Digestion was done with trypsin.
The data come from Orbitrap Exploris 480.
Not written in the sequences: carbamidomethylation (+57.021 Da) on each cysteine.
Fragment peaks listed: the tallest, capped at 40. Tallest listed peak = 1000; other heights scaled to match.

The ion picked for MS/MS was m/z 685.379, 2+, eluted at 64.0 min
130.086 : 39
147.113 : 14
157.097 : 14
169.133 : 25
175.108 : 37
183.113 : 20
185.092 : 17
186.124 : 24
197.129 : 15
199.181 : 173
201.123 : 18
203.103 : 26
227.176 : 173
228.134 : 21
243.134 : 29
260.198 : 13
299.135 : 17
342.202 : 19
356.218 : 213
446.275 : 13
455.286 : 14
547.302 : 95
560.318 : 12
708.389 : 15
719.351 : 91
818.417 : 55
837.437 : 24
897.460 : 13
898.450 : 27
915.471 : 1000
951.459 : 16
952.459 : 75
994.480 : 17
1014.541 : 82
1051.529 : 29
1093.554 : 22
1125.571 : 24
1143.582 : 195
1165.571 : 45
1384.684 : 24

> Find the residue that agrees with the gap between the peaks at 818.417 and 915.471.
The difference is 97.054, which corresponds to proline (P), residue mass 97.053.

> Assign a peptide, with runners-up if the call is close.
- IIEVPVGDAMIGR, high

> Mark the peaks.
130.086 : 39 n/a
147.113 : 14 n/a
157.097 : 14 int(VG)
169.133 : 25 int(VP-CO)
175.108 : 37 n/a
183.113 : 20 n/a
185.092 : 17 n/a
186.124 : 24 n/a
197.129 : 15 int(VP)
199.181 : 173 a2
201.123 : 18 n/a
203.103 : 26 n/a
227.176 : 173 b2
228.134 : 21 n/a
243.134 : 29 int(IE)
260.198 : 13 n/a
299.135 : 17 n/a
342.202 : 19 int(IEV)
356.218 : 213 b3
446.275 : 13 n/a
455.286 : 14 b4
547.302 : 95 y5
560.318 : 12 n/a
708.389 : 15 n/a
719.351 : 91 y7
818.417 : 55 y8
837.437 : 24 n/a
897.460 : 13 y9-H2O
898.450 : 27 y9-NH3
915.471 : 1000 y9
951.459 : 16 n/a
952.459 : 75 n/a
994.480 : 17 n/a
1014.541 : 82 y10
1051.529 : 29 n/a
1093.554 : 22 n/a
1125.571 : 24 y11-H2O
1143.582 : 195 y11
1165.571 : 45 n/a
1384.684 : 24 n/a